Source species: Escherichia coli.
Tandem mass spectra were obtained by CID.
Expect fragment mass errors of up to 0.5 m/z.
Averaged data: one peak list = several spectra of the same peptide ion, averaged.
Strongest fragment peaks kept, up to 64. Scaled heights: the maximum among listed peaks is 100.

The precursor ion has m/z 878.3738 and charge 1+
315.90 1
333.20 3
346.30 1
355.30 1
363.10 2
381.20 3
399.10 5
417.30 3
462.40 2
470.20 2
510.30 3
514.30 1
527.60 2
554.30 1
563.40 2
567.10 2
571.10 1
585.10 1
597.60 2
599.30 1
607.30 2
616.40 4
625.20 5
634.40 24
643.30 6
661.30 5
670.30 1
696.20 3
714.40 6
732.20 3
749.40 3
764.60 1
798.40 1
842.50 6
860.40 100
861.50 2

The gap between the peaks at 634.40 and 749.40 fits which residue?
For a gap of 115.00, the match is aspartate (D), with residue mass 115.03.

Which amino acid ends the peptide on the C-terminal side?
Lysine, K.

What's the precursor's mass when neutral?
Multiplying (m/z − 1.00728) by 1 gives a neutral mass of 877.367 Da.

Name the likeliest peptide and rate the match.
* EDATEDAK (99%)

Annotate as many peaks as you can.
  634.40 y6
  643.30 b6-H2O
  714.40 b7-H2O
  749.40 y7
  860.40 precursor-H2O

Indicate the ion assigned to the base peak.
m/z 860.40, ion precursor-H2O, the whole peptide after loss of water.

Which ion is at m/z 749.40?
m/z 749.40 is labelled y7, which refers to the last 7 residues (DATEDAK), charge 1+.

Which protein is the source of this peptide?
PTS system glucose-specific EIICB component (ptsG, P69786), residues 387 to 394.

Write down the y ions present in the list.
y6 and y7.